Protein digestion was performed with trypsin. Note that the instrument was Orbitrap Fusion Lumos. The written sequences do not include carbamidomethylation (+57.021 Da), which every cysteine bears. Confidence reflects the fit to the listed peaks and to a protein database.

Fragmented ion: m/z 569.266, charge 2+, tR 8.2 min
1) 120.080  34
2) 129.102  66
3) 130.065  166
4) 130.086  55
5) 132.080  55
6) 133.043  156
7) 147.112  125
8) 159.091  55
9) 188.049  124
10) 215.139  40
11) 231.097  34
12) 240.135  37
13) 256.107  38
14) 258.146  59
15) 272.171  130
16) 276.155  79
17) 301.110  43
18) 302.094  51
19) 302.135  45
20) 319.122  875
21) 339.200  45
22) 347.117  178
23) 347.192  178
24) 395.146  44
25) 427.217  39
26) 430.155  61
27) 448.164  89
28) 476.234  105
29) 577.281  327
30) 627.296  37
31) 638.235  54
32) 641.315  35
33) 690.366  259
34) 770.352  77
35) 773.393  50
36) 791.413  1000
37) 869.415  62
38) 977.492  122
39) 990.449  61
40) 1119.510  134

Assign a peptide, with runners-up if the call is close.
CWTLTEAEK (99%)

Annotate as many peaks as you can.
  129.10 y1-H2O
  130.09 y1-NH3
  133.04 a1
  147.11 y1
  159.09 Imm-W
  215.14 internal TL
  231.10 internal TE
  258.15 y2-H2O
  276.16 y2
  302.14 internal TEA
  319.12 a2
  347.12 b2
  347.19 y3
  430.16 b3-H2O
  448.16 b3
  476.23 y4
  577.28 y5
  690.37 y6
  791.41 y7
  977.49 y8